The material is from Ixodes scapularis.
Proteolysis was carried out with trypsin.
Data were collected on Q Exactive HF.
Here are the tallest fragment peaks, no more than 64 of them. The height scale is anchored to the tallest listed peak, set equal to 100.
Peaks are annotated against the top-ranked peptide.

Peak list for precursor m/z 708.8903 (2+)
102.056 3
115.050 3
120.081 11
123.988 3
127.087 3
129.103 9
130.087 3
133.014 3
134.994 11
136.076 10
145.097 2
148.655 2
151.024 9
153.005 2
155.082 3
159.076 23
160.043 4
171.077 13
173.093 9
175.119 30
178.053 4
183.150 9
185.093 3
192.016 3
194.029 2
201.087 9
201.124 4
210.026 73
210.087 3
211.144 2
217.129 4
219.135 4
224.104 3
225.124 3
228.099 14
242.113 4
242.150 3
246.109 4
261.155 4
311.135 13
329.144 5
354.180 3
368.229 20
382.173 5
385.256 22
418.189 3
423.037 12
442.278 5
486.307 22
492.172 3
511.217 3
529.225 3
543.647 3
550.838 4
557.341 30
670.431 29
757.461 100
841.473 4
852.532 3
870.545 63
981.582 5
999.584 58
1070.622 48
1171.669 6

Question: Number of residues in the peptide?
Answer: It has 14 residues.

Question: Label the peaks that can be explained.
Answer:
m/z 102.056: imm E
m/z 145.097: internal TA-CO
m/z 155.082: internal TA-H2O
m/z 159.076: b2
m/z 173.093: internal TA
m/z 175.119: y1
m/z 183.150: internal PI-CO
m/z 201.087: internal AE
m/z 201.124: internal LS
m/z 211.144: internal PI
m/z 228.099: b3-H2O
m/z 246.109: b3
m/z 329.144: b4-H2O
m/z 368.229: y3-NH3
m/z 385.256: y3
m/z 418.189: b5
m/z 486.307: y4
m/z 529.225: b6-H2O
m/z 557.341: y5
m/z 670.431: y6
m/z 757.461: y7
m/z 852.532: y8-H2O
m/z 870.545: y8
m/z 981.582: y9-H2O
m/z 999.584: y9
m/z 1070.622: y10
m/z 1171.669: y11

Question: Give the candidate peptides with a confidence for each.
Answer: {"TGSTAELSLATPIR": "confident"}